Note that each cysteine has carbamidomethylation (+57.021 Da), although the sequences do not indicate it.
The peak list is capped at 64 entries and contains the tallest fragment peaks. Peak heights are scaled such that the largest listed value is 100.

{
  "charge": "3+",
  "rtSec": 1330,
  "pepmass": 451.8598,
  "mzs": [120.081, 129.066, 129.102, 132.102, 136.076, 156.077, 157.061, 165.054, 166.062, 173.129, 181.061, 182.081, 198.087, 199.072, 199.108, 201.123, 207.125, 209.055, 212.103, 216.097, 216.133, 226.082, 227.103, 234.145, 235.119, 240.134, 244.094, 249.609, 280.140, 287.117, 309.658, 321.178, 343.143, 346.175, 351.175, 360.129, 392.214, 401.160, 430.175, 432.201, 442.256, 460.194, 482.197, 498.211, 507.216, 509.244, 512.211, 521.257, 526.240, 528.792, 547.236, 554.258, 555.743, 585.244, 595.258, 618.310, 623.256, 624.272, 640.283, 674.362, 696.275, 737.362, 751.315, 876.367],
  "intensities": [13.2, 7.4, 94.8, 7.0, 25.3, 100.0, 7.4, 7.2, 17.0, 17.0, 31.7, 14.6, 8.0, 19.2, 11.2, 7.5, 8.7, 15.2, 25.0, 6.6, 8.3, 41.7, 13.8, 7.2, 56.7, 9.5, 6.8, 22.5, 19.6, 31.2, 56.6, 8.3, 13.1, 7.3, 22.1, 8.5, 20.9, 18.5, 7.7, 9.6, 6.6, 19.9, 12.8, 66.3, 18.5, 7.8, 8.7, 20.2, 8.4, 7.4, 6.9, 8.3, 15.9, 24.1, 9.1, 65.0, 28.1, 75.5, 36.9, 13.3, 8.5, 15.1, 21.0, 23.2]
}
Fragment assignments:
| m/z | ion |
|---|---|
| 136.076 | immonium Y |
| 156.077 | y1 |
| 216.097 | a2 |
| 226.082 | b2-H2O |
| 244.094 | b2 |
| 249.609 | y4^2 |
| 287.117 | y2 |
| 343.143 | int PNM |
| 401.160 | y3 |
| 430.175 | y7-NH3^2 |
| 460.194 | b4-H2O |
| 498.211 | y4 |
| 507.216 | y8^2 |
| 526.240 | int PHYQ |
| 555.743 | y9^2 |
| 585.244 | y5 |
| 623.256 | b5-H2O |
| 696.275 | y6-NH3 |
| 751.315 | b6-H2O |
| 876.367 | y7 |
Call: ENPHYQSPNMH
Certainty: 0.99
Modified residues: none | Formula: C57H80N18O19S | Precursor mass error: +0.6 ppm | Explained intensity: 37% | Cleavages seen: 8 of 10 | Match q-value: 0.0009 | Order not fixed by the main ion series: E1-N2, Y5-Q6

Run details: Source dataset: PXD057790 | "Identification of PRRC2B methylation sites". Sample species: Homo sapiens. Enzymatic digestion was performed using chymotrypsin. Instrument: Q Exactive (fragmentation by HCD).